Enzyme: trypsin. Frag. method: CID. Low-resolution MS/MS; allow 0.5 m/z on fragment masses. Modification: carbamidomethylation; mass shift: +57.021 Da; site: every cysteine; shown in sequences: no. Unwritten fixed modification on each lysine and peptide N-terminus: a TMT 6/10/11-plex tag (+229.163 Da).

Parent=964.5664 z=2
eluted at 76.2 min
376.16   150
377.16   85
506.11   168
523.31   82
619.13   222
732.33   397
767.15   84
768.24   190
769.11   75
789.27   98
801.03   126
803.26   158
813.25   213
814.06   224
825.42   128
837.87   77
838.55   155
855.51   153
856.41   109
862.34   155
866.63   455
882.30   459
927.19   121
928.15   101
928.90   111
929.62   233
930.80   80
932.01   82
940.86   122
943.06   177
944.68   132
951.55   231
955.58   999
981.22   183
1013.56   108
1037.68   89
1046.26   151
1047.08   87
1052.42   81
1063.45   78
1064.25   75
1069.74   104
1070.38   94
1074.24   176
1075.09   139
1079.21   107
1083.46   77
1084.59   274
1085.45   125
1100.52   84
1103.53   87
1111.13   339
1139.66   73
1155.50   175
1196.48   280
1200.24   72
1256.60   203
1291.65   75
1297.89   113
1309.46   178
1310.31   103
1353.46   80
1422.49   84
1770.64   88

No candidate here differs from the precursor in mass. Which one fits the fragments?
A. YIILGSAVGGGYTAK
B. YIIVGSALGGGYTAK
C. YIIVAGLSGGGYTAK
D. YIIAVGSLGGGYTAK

A - YIILGSAVGGGYTAK.

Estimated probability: 0.99
Ion assignments:
376.16: y(1)
506.11: b(2)
619.13: b(3)
732.33: b(4)
768.24: y(5)
769.11: y(5) M+1
789.27: b(5)
825.42: y(6)
882.30: y(7)
955.58: parent-H2O++
981.22: y(8)
1052.42: y(9)
1103.53: b(9)
1196.48: y(11)
1291.65: y(12)-H2O
1309.46: y(12)
1310.31: y(12) M+1
1422.49: y(13)